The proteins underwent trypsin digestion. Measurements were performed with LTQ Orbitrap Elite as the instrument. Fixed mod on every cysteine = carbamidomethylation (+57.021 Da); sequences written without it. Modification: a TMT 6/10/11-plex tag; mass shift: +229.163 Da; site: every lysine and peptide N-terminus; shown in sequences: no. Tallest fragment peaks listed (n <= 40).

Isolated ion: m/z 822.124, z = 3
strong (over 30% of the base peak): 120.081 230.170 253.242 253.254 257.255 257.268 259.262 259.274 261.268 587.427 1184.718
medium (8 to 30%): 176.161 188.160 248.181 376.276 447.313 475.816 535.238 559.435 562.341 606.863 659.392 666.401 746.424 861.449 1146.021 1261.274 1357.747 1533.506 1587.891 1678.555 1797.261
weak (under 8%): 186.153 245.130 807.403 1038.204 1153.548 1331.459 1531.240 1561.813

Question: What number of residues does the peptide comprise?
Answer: Its length is 15 residues.

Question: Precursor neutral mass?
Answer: Multiplying (m/z − 1.00728) by 3 gives a neutral mass of 2463.350 Da.

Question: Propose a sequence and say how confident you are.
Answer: KPFFSFFLMDSPDAK (0.99)

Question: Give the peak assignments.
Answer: immonium F (120.081) | cleaved tag (230.170) | y1 (376.276) | y2 (447.313) | a1 (559.435) | y3 (562.341) | b1 (587.427) | b6++ (606.863) | y4 (659.392) | y5 (746.424) | y6 (861.449)

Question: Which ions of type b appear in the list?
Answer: b1 and b6.

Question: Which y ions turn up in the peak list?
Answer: y1, y2, y3, y4, y5 and y6.

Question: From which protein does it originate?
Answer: Nucleoporin NDC1 (MGAL_10B067623, A0A8B6CP56), residues 427 to 441.